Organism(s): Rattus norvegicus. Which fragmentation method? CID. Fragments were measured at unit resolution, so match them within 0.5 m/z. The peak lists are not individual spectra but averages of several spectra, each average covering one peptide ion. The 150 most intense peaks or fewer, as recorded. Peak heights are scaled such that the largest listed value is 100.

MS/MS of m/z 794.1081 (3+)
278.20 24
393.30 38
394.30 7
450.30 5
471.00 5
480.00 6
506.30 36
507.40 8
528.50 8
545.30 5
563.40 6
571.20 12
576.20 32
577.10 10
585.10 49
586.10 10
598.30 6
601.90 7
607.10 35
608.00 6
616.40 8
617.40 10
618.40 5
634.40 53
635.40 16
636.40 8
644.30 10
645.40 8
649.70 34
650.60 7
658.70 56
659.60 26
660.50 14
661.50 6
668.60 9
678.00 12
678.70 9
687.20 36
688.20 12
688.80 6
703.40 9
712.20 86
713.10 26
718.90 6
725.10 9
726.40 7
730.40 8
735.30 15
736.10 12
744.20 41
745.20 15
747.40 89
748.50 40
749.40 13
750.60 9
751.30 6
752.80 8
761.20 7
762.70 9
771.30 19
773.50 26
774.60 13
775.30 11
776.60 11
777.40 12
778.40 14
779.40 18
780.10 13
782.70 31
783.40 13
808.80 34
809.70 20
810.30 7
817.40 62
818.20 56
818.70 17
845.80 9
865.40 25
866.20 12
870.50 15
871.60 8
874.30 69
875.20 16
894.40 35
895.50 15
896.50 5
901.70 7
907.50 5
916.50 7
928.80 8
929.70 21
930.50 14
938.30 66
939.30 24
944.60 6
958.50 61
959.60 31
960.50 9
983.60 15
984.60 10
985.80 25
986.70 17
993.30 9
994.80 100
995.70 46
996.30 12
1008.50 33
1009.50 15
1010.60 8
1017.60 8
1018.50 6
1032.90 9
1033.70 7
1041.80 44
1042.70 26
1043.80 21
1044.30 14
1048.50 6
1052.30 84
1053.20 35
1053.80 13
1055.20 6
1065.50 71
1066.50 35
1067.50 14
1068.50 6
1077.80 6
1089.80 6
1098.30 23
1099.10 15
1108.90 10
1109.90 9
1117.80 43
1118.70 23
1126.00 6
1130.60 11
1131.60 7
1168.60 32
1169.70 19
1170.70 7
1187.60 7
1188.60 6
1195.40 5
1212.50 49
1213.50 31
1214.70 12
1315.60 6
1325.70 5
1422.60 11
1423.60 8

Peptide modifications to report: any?
No, there is none to report.

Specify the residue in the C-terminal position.
Lysine, written K.

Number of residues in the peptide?
22 residues.

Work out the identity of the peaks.
m/z 994.80: b19++
m/z 747.40: y6
m/z 712.20: y12++
m/z 1052.30: b20++
m/z 1065.50: y9
m/z 874.30: b17++
m/z 938.30: b18++
m/z 817.40: b16++ or y14++
m/z 958.50: b10
m/z 658.70: b13++
m/z 634.40: y5
m/z 1212.50: y10
m/z 585.10: b12++
m/z 1041.80: y19++
m/z 1117.80: b21++
m/z 744.20: b15++
m/z 393.30: y3
m/z 687.20: b14++
m/z 506.30: y4
m/z 894.40: y7
m/z 607.10: y10++
m/z 1066.50: y9 iso1
m/z 1008.50: y8
m/z 1168.60: b12
m/z 1213.50: y10 iso1
m/z 959.60: b10 iso1
m/z 278.20: y2
m/z 1098.30: y20++
m/z 1169.70: b12 iso1
m/z 635.40: y5 iso1
m/z 1009.50: y8 iso1
m/z 895.50: y7 iso1
m/z 678.00: b14-H2O++
m/z 775.30: y21+++
m/z 1422.60: y12
m/z 993.30: y18++
m/z 730.40: b8-H2O or y6-NH3
m/z 528.50: b11++
m/z 616.40: y5-H2O
m/z 507.40: y4 iso1
m/z 1423.60: y12 iso1
m/z 394.30: y3 iso1
m/z 944.60: y17++
m/z 1048.50: y9-NH3
m/z 1325.70: y11

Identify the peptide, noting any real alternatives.
GKLPPGPTPLPIFGNFLQIDMK [99%]

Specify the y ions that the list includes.
y2, y3, y4, y5, y6, y7, y8, y9, y10, y11, y12, y17, y18, y19, y20 and y21.